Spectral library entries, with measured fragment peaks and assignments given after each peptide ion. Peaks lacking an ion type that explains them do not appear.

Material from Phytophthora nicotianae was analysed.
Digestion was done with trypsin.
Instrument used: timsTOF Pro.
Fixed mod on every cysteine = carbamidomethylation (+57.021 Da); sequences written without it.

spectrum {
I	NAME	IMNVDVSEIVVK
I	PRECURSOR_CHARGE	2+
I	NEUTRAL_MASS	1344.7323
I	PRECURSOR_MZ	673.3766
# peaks
888.4990 [100] [y8],
1101.6200 [77] [y10],
987.5760 [33] [y9],
1232.6591 [25] [y11],
1345.7490 [20] [precursor],
359.1760 [12] [b3],
573.2740 [8] [b5],
1215.6360 [7] [y11-NH3],
1084.5930 [6] [y10-NH3],
458.2470 [5] [b4],
217.1390 [4] [a2],
345.2550 [4] [y3],
587.3790 [3] [y5],
245.1330 [2] [b2],
655.3130 [2] [b6-NH3],
312.2280 [2] [int(IVV)],
1001.5000 [1] [b9],
664.3700 [1] [precursor-H2O^2]
}
How sure: secure

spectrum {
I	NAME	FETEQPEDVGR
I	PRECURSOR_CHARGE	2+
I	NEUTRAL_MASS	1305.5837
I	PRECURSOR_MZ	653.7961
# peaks
672.3350 [100] [y6],
800.3890 [39] [y7],
1030.4840 [26] [y9],
635.2690 [22] [b5],
929.4360 [10] [y8],
507.2100 [10] [b4],
617.2630 [8] [b5-H2O],
479.2120 [6] [a4],
1057.4530 [4] [b9-H2O],
378.1640 [3] [b3],
1159.5229 [3] [y10],
249.1250 [3] [a2],
359.1560 [3] [int(TEQ)],
1012.4630 [2] [y9-H2O]
}
How sure: probable

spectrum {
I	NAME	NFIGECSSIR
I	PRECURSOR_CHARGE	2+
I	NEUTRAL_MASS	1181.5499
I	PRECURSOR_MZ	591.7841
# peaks
808.3650 [100] [y7],
921.4480 [44] [y8],
622.3010 [11] [y5],
751.3430 [11] [y6],
375.2050 [7] [b3],
234.1260 [6] [a2],
262.1210 [6] [b2],
1182.5660 [5] [precursor],
1068.5070 [3] [y9],
790.3580 [3] [y7-H2O],
432.2250 [2] [b4],
903.4300 [1] [y8-H2O]
}
How sure: secure

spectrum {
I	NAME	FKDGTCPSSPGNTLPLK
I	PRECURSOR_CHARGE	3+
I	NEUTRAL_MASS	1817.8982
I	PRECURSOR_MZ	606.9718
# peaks
839.5000 [100] [y8],
709.2980 [29] [b6],
1818.9050 [23] [precursor],
980.4140 [21] [b9],
742.4450 [20] [y7],
926.5320 [20] [y9],
1110.6219 [16] [y11],
893.3830 [9] [b8],
691.2930 [8] [b6-H2O],
962.4110 [8] [b9-H2O],
357.2490 [6] [y3],
685.4240 [4] [y6],
1270.6479 [4] [y12],
681.3000 [4] [a6],
875.3650 [3] [b8-H2O],
434.1360 [3] [int(DGTC)],
1013.5630 [3] [y10],
549.2700 [3] [b5],
470.3330 [3] [y4],
1331.5790 [3] [b13-H2O],
1543.7340 [2] [y15],
438.6880 [2] [b8-NH3^2],
1671.8190 [2] [y16],
952.4250 [2] [a9],
806.3540 [2] [b7],
438.1860 [2] [b8-H2O^2],
490.7150 [2] [b9^2]
}
How sure: secure